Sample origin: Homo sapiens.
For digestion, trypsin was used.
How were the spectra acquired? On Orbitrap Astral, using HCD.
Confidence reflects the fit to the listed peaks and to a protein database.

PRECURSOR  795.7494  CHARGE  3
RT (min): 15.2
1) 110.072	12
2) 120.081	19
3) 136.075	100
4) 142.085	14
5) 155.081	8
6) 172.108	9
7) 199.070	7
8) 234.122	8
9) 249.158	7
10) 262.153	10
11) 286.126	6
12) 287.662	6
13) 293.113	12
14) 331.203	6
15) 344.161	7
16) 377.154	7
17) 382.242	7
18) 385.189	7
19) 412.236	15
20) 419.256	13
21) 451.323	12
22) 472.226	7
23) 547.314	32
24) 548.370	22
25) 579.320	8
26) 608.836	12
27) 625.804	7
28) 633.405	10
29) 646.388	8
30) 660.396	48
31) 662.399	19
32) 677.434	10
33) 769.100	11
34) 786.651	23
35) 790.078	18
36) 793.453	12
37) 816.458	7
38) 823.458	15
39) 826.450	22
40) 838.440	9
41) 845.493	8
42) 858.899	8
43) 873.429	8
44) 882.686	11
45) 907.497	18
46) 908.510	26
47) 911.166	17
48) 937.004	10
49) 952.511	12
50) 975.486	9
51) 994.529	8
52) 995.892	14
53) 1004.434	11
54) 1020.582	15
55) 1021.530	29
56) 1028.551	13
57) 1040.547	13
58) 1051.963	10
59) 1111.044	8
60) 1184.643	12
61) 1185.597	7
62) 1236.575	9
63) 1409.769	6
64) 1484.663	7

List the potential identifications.
[TMTpro]-NQLYESYYLNFISAISR [very high]

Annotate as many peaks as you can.
120.081 (imm(F)) | 136.075 (imm(Y)) | 262.153 (y2) | 293.113 (internal YE) | 419.256 (b1) | 547.314 (b2) | 646.388 (y6) | 660.396 (b3) | 790.078 (precursor-NH3^3) | 793.453 (y7) | 823.458 (b4) | 907.497 (y8) | 952.511 (b5) | 975.486 (y16-NH3^2) | 1020.582 (y9) | 1021.530 (b6-H2O)

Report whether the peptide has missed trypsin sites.
No site was missed.

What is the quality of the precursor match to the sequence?
Calculated m/z: 795.7518; error: -3.1 ppm.

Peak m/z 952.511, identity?
The ion b5 gives the peak at m/z 952.511; it corresponds to the first 5 residues (NQLYE), charge 1+.

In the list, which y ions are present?
y2, y6, y7, y8 and y9.